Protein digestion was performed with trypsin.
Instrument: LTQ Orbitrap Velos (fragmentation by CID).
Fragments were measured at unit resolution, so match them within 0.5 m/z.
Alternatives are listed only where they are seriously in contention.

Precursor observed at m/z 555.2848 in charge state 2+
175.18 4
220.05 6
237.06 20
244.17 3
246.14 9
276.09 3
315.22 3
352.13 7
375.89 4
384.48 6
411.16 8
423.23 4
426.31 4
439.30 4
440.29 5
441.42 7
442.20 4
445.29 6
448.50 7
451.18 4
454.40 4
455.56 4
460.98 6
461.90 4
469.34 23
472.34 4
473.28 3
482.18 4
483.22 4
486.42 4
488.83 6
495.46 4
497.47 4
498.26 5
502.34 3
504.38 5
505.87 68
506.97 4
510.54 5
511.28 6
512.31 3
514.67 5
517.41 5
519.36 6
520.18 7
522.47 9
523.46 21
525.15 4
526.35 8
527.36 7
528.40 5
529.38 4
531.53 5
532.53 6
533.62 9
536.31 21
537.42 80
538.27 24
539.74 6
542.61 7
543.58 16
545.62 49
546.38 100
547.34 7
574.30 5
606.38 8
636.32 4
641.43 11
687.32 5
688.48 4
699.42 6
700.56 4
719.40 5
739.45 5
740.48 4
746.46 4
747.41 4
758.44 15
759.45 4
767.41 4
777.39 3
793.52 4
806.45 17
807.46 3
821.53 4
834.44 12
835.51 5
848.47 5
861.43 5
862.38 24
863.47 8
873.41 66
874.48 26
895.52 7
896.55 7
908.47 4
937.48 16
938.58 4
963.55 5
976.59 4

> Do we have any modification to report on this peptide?
No, there is none to report.

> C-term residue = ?
Lysine, K.

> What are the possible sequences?
VHDAIYYTK, probability 99%

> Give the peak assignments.
- y3, 411.16
- y4, 574.30
- y5, 687.32
- y6, 758.44
- y7, 873.41
- y8++, 505.87
- b2, 237.06
- b3, 352.13
- b4, 423.23
- b5, 536.31
- b6, 699.42
- b7, 862.38
- a7, 834.44
- prec-H2O++, 546.38
- y6 13C, 759.45
- b7 13C, 863.47
- y7 13C, 874.48

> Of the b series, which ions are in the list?
b2, b3, b4, b5, b6 and b7.

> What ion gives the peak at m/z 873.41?
The signal at m/z 873.41 is annotated y7: the last 7 residues (DAIYYTK), charge 1+.

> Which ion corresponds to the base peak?
That peak, m/z 546.38, is prec-H2O++: the whole peptide after loss of water.

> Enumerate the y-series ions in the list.
y3, y4, y5, y6, y7 and y8.